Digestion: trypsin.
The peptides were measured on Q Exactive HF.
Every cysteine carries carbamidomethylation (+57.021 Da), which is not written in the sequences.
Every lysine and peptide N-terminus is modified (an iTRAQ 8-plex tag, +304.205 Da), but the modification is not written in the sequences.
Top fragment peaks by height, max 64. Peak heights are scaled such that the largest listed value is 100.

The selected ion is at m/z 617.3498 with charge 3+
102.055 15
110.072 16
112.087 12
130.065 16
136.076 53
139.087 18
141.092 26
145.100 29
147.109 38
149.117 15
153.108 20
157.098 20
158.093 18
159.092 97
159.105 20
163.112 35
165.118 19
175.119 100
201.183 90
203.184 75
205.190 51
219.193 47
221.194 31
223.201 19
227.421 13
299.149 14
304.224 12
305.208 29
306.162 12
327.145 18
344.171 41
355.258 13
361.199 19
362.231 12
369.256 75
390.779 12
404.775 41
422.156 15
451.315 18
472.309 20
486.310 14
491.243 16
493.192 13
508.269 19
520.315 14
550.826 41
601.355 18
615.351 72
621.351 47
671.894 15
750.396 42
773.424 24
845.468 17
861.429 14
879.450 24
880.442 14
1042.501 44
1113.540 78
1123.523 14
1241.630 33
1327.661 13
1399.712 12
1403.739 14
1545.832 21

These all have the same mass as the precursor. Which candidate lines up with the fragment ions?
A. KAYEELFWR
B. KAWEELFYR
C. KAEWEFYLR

Option A: KAYEELFWR.

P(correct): 0.99
Marked peaks: imm(E) 102.055, imm(R-NH3) 112.087, imm(Y) 136.076, y1-NH3 158.093, imm(W) 159.092, y1 175.119, y2-NH3 344.171, y2 361.199, b1++ 369.256, b2++ 404.775, int YEE 422.156, b3++ 486.310, y3-NH3 491.243, int AYEE 493.192, y3 508.269, b4++ 550.826, b5++ 615.351, y4 621.351, b6++ 671.894, y5 750.396, y6-H2O 861.429, y6 879.450, y7 1042.501, y8 1113.540